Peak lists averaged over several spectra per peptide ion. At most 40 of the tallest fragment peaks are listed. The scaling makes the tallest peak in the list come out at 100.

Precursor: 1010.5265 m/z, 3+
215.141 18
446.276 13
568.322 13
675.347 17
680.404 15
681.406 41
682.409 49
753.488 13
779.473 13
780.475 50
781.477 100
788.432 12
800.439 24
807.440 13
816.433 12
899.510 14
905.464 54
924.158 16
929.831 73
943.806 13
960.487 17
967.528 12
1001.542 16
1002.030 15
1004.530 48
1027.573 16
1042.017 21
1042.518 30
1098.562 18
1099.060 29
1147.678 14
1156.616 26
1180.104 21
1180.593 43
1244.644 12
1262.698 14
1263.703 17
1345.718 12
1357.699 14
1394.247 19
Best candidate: ELPPEERPAAGAVIN(deam)EAKEQVQQALNAR
Assignment confidence: 0.60
Next best: other 0.40
Fragment assignments: y26³⁺ = 929.831, prec-H2O³⁺ = 1004.530, y10 = 1156.616, y7 = 800.439, y26²⁺ = 1394.247, a2 = 215.141, y9 = 1027.573, b9-H2O = 1001.542, b19²⁺ = 1002.030, y8 = 899.510, y27³⁺ = 967.528, y25²⁺ = 1345.718

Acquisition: Sampled organism(s): Escherichia coli. Tandem mass spectra were obtained by HCD.